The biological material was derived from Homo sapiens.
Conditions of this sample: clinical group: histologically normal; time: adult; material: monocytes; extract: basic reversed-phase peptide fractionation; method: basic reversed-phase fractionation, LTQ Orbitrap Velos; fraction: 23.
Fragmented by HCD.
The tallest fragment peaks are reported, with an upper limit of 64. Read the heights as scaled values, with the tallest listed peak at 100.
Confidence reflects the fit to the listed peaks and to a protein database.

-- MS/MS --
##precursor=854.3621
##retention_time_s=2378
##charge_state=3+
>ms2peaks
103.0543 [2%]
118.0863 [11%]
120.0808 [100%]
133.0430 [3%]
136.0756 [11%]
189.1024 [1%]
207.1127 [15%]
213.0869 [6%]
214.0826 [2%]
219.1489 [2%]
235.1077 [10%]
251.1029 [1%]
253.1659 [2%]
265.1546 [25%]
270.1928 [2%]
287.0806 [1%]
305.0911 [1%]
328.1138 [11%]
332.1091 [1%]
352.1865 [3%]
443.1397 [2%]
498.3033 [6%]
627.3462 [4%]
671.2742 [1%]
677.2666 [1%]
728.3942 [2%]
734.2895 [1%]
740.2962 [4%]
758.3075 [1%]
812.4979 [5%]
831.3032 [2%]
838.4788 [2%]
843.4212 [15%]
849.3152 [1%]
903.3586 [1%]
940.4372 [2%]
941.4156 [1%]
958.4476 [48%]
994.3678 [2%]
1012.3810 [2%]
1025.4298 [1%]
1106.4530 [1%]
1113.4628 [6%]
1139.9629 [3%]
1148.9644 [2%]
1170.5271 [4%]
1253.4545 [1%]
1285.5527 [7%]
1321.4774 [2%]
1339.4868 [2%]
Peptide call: IRLDETDDPDDYGDRESGC[+57.0215]SFV
Match confidence: almost certain, 99%
Close rivals: n/a
Chemical formula: C105H157N29O44S
Error: -0.6 ppm
Share of listed intensity explained: 89%
Bonds covered: 14 of 21
Source protein: Calpain-1 catalytic subunit (CAPN1, P07384)
Protein positions: 399-420
Taxon: Homo sapiens
Precursor neutral mass: 2560.064 Da
Order not fixed by the main ion series: I1-R2, L3-D4, P9-D10, G13-D14, R15-G18
Peak identities: 120.08: imm(F), 958.45: b8, 265.15: y2, 207.11: internal-SF-CO, 843.42: b7, 118.09: y1, 136.08: imm(Y), 328.11: internal-DDP, 235.11: internal-SF, 1285.55: b11, 498.30: b4, 1113.46: y10, 213.09: internal-DP, 1170.53: b10, 627.35: b5, 133.04: imm(C(cam)), 352.19: y3, 1139.96: b20-H2O^2, 728.39: b6, 940.44: b8-H2O, 253.17: b2-NH3, 1148.96: b20^2, 443.14: internal-DDPD, 270.19: b2, 305.09: internal-SGC[+57.0215], 941.42: y8, 1025.43: b18^2, 287.08: internal-SGC[+57.0215]-H2O, 332.11: internal-TDD